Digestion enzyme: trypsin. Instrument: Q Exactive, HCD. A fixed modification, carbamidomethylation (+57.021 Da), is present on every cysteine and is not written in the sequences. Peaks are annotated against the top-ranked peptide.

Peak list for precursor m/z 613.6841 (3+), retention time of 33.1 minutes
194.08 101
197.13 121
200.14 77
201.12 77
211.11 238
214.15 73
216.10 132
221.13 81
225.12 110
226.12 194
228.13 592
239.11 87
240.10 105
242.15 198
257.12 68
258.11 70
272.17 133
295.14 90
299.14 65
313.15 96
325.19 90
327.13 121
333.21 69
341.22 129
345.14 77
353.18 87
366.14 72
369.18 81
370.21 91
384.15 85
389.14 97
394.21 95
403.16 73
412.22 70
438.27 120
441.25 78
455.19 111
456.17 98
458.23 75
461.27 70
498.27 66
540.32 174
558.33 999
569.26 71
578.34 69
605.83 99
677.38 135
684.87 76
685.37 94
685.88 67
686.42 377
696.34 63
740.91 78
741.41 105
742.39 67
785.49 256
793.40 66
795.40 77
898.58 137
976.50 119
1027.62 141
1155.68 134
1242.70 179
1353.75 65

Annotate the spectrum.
{"333.21": "y3", "461.27": "y5", "558.33": "y6", "686.42": "y7", "785.49": "y8", "898.58": "y9", "1027.62": "y10", "1155.68": "y12", "578.34": "y12²⁺", "1242.70": "y13", "685.88": "y14²⁺", "228.13": "b2", "341.22": "b3", "540.32": "y6-H2O", "1353.75": "y14-NH3", "740.91": "y15-H2O²⁺", "741.41": "y15-NH3²⁺", "211.11": "b2-NH3", "795.40": "b8-NH3", "200.14": "a2", "214.15": "internal QL-CO", "216.10": "internal QS", "226.12": "internal PGA", "240.10": "internal GAE-H2O", "242.15": "internal QL", "257.12": "internal QQ", "258.11": "internal GAE", "313.15": "internal PGAS", "370.21": "internal QLQ", "412.22": "internal PGASV", "498.27": "internal QLQQ"}

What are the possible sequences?
* VQLQQSGAELVKPGASVK: high

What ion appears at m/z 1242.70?
m/z 1242.70 is y13: the last 13 residues (SGAELVKPGASVK), charge 1+.

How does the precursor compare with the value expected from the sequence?
The m/z calculates to 613.6827, so the error is +2.3 ppm.